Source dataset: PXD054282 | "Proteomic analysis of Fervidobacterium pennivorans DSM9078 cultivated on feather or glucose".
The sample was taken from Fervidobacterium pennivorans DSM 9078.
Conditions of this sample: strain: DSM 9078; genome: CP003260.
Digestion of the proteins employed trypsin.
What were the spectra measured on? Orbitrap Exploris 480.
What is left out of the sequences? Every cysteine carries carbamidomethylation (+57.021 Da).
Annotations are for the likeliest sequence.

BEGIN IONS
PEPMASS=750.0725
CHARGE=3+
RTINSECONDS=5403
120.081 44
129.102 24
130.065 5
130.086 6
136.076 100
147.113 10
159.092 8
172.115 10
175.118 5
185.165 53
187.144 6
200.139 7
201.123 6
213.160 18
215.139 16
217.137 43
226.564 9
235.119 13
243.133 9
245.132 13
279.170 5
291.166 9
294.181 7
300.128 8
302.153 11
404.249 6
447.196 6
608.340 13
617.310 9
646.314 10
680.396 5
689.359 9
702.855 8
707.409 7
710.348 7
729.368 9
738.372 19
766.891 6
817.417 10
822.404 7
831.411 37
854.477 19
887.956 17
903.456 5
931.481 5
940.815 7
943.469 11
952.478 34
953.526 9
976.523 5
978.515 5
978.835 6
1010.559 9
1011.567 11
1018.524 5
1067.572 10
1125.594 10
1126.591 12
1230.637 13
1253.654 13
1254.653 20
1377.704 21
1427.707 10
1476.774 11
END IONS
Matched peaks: imm F = 120.081, y1-H2O+ = 129.102, y1-NH3+ = 130.086, imm Y = 136.076, y1+ = 147.113, a2+ = 185.165, b2+ = 213.160, y3+ = 291.166, internal GNQ = 300.128, y4+ = 404.249, internal GNQF = 447.196, y6+ = 680.396, y12++ = 689.359, b8-NH3+ = 854.477, y18++ = 1018.524, y10+ = 1067.572, y11+ = 1230.637, y12+ = 1377.704, y13+ = 1476.774
Candidate: IVGNQFLVFYDGSKYIIGSK [90%]
Molecular formula: C107H162N24O29 | Calculated mass: 2247.1940 Da | Precursor error: +0.8 ppm | Explained intensity: 43% | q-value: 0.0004 | Organism: Fervidobacterium pennivorans | Residues whose order the peaks leave open: I1-V2, G3-L7, D11-K14, Y15-I16, G18-S19